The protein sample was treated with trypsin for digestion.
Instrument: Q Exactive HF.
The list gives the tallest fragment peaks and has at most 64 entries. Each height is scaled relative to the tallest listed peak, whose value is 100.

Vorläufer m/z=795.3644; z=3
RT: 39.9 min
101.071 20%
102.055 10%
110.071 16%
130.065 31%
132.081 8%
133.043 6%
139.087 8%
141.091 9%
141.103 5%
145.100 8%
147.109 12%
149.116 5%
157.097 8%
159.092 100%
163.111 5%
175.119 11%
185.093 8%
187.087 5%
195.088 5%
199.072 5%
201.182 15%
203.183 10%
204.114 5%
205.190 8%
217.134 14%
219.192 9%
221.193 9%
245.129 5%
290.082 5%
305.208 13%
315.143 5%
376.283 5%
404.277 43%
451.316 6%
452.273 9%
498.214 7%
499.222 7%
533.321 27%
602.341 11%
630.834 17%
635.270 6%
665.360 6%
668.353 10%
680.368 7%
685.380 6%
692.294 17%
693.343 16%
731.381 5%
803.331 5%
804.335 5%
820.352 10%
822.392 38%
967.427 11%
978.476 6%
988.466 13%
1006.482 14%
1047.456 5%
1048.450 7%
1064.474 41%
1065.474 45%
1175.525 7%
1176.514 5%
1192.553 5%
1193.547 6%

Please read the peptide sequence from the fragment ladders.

The precursor at m/z 795.3644 with charge 3+ has a neutral mass of 2383.071 Da.

In the y series, reading runs from the C-terminus and begins at water plus a proton (19.018):
y1 175.119: +156.101 = R
y3 498.214: +323.095 = perhaps C(+57.02) + Y (order unknown)
y4 635.270: +137.056 = H
y5 692.294: +57.024 = G
y6 820.352: +128.058 = Q
y7 967.427: +147.075 = F
y8 1064.474: +97.047 = P
From the last y ion up to MH+: 1319.60 = a gap that this step does not resolve

The b ions, taken from the N-terminus, build up from a proton (1.007):
b1 404.277: +403.270 = V with the terminal +304.21
b2 533.321: +129.044 = E
b3 693.343: +160.022 = C(+57.02)
b4 822.392: +129.049 = E
b6 1006.482: +184.090 = perhaps P + S (order unknown)
b7 1192.553: +186.071 = W

Given the precursor mass, the b ion at 1192.553 and the y ion at 1064.474 break bonds that are 128.06 apart: Q

So far the sequence reads [+304.2054]-VEC[+57.0215]E{184.090}WQPFQGH{323.095}R, with masses in place of the unread parts.

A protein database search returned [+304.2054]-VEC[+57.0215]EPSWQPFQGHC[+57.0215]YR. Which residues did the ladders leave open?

Gap 184.090 -> PS (184.085)
Gap 323.095 -> C[+57.0215]Y (323.094)
Total: 2383.078 Da calculated, 2383.071 Da from the precursor.

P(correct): 0.99
What each peak is: 101.07 [imm Q], 102.06 [imm E], 110.07 [imm H], 133.04 [imm C(cam)], 157.10 [internal PS-CO], 159.09 [imm W], 175.12 [y1], 185.09 [internal PS], 195.09 [internal GH], 217.13 [internal PF-CO], 245.13 [internal PF], 290.08 [internal EC[+57.0215]], 315.14 [internal WQ], 376.28 [a1], 404.28 [b1], 498.21 [y3], 533.32 [b2], 635.27 [y4], 665.36 [a3], 692.29 [y5], 693.34 [b3], 803.33 [y6-NH3], 804.34 [y6-NH3 M+1], 820.35 [y6], 822.39 [b4], 967.43 [y7], 988.47 [b6-H2O], 1006.48 [b6], 1047.46 [y8-NH3], 1064.47 [y8], 1065.47 [y8 M+1], 1175.53 [y9-NH3], 1192.55 [b7], 1193.55 [b7 M+1]